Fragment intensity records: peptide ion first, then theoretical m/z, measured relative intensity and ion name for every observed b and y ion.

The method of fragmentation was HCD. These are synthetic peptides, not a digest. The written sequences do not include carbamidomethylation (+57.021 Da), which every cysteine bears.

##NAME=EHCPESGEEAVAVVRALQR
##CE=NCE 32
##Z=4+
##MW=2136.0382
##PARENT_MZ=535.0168
|mass|RA|label|
|---|---|---|
|175.119|13|y1|
|267.109|12|b2|
|371.738|8|y6 2+|
|421.272|21|y7 2+|
|427.139|29|b3|
|456.791|75|y8 2+|
|463.669|3|b8 2+|
|487.299|2|y4|
|506.325|68|y9 2+|
|524.192|2|b4|
|528.190|2|b9 2+|
|541.843|99|y10 2+|
|606.365|100|y11 2+|
|653.235|10|b5|
|670.886|20|y12 2+|
|699.397|22|y13 2+|
|740.267|3|b6|
|742.913|25|y14 2+|
|797.288|11|b7|
|926.331|9|b8|
|1055.373|3|b9|

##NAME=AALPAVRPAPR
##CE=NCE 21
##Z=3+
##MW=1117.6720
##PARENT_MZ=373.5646
|mass|RA|label|
|---|---|---|
|143.081|5|b2|
|256.166|3|b3|
|383.738|3|y7 2+|
|424.255|1|b5|
|432.264|100|y8 2+|
|488.806|32|y9 2+|
|524.325|12|y10 2+|

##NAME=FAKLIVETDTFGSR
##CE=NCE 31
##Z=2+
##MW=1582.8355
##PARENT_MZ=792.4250
|mass|RA|label|
|---|---|---|
|175.119|11|y1|
|219.113|6|b2|
|319.172|3|y3|
|347.208|18|b3|
|460.292|62|b4|
|466.241|2|y4|
|567.289|21|y5|
|573.376|19|b5|
|672.444|8|b6|
|682.315|7|y6|
|683.372|24|y12 2+|
|718.891|3|y13 2+|
|783.363|25|y7|
|801.487|2|b7|
|912.406|45|y8|
|1011.474|100|y9|
|1017.562|2|b9|
|1124.558|84|y10|
|1237.642|50|y11|
|1365.737|5|y12|

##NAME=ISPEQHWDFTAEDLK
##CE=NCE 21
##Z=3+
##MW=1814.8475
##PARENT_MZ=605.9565
|mass|RA|label|
|---|---|---|
|201.123|28|b2|
|260.197|6|y2|
|575.304|1|y5|
|676.351|1|y6|
|695.325|2|y11 2+|
|759.847|2|y12 2+|
|778.836|2|b13 2+|
|808.373|100|y13 2+|
|823.420|2|y7|
|851.889|23|y14 2+|

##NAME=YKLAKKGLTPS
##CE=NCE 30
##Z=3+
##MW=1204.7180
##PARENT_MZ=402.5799
|mass|RA|label|
|---|---|---|
|106.050|11|y1|
|203.103|100|y2|
|292.166|30|b2|
|304.150|3|y3|
|366.742|2|b6 2+|
|405.250|14|b3|
|451.795|6|b8 2+|
|457.787|5|y9 2+|
|476.287|4|b4|
|502.319|41|b9 2+|
|521.835|5|y10 2+|
|602.351|3|y6|
|604.382|1|b5|
|789.498|2|b7|

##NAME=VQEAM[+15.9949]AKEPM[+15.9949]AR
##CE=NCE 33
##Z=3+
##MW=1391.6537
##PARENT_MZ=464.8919
|mass|RA|label|
|---|---|---|
|175.119|18|y1|
|228.134|56|b2|
|245.626|10|y4 2+|
|246.156|7|y2|
|357.177|7|b3|
|374.195|8|y6 2+|
|393.191|5|y3|
|409.713|10|y7 2+|
|483.231|38|y8 2+|
|490.244|100|y4|
|518.749|57|y9 2+|
|574.260|44|b10 2+|
|583.271|100|y10 2+|
|619.287|61|y5|
|647.300|41|y11 2+|
|747.382|31|y6|
|818.419|33|y7|
|965.454|5|y8|
|1036.491|5|y9|